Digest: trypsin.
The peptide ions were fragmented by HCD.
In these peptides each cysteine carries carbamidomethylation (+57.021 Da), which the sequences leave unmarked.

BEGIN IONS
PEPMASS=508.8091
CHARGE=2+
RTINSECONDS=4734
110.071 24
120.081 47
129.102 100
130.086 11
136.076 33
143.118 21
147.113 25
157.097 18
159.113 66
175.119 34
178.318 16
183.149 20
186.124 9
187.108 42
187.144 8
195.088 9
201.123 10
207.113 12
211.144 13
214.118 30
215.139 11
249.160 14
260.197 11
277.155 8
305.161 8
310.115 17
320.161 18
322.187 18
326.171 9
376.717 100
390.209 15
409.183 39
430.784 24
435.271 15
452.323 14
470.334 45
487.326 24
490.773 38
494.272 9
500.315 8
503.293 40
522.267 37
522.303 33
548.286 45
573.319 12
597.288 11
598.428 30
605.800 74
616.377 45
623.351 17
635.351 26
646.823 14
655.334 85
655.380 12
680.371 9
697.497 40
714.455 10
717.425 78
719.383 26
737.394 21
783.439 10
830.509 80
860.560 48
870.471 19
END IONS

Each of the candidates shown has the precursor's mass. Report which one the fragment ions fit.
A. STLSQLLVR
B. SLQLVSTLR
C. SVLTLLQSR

SVLTLLQSR, listed as C.

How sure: confident
Ion assignments: 175.119 [y1]; 390.209 [y3]; 503.293 [y4]; 616.377 [y5]; 717.425 [y6]; 830.509 [y7]; 187.108 [b2]; 159.113 [a2]
Probable second peptide in the scan: HGDVILKPLDGM[+15.9949]GGTSIFR (4+), giving 195.088 [b2]; 310.115 [b3]; 322.187 [y2]; 409.183 [b4]; 435.271 [y3]; 522.267 [b5]; 522.303 [y4]; 623.351 [y5]; 635.351 [b6]; 680.371 [y6]; 737.394 [y7]